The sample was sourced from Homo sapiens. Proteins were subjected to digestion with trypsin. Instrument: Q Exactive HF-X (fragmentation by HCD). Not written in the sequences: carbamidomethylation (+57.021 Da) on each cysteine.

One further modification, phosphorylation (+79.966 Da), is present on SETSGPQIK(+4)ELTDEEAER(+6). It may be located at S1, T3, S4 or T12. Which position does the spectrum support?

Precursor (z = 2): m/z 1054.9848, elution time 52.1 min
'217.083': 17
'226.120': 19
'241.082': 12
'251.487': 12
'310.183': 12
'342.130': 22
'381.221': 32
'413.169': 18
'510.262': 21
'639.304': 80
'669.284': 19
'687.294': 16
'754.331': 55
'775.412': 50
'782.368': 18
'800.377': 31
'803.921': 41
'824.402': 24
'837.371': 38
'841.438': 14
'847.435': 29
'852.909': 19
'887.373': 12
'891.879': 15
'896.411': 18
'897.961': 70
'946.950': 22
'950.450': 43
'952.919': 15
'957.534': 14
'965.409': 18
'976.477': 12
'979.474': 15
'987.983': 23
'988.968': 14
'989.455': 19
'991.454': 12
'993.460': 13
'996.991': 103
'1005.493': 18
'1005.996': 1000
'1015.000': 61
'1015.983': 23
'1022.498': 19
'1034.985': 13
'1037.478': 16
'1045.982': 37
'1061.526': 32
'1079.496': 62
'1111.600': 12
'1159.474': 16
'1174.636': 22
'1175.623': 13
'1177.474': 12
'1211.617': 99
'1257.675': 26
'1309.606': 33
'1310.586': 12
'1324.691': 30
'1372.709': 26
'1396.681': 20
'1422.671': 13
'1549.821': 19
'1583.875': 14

The location is T12: SETSGPQIK(+4)ELT(ph)DEEAER(+6). What is seen for b8 at 800.377, b10 at 1061.526 and y10 at 1309.606 fits T12 and does not fit S4. b8 at 800.377, b10 at 1061.526 and y10 at 1309.606: consistent with T12, not with T3. The site that agrees with b8 at 800.377, b10 at 1061.526 and y10 at 1309.606 is T12 and not S1.

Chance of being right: 99%
Labelled peaks: b2 at 217.083, internal PQ at 226.120, y2 at 310.183, y3 at 381.221, y4 at 510.262, y5 at 639.304, b7-H2O at 669.284, b7 at 687.294, y6 at 754.331, y13-H3PO4^2 at 775.412, b8-H2O at 782.368, b8 at 800.377, y14-H3PO4^2 at 803.921, y13^2 at 824.402, y7-H3PO4 at 837.371, y15-H3PO4^2 at 847.435, y14^2 at 852.909, b16-NH3^2 at 891.879, y15^2 at 896.411, y16-H3PO4^2 at 897.961, y16^2 at 946.950, y8-H3PO4 at 950.450, p-H3PO4^2 at 1005.996, p-H2O^2 at 1045.982, b10 at 1061.526, y9-H3PO4 at 1079.496, y9-H2O at 1159.474, b11 at 1174.636, y9 at 1177.474, y10-H3PO4 at 1211.617, b12-H3PO4 at 1257.675, y10 at 1309.606, y11-H3PO4 at 1324.691, b13-H3PO4 at 1372.709, y11 at 1422.671, y13-H3PO4 at 1549.821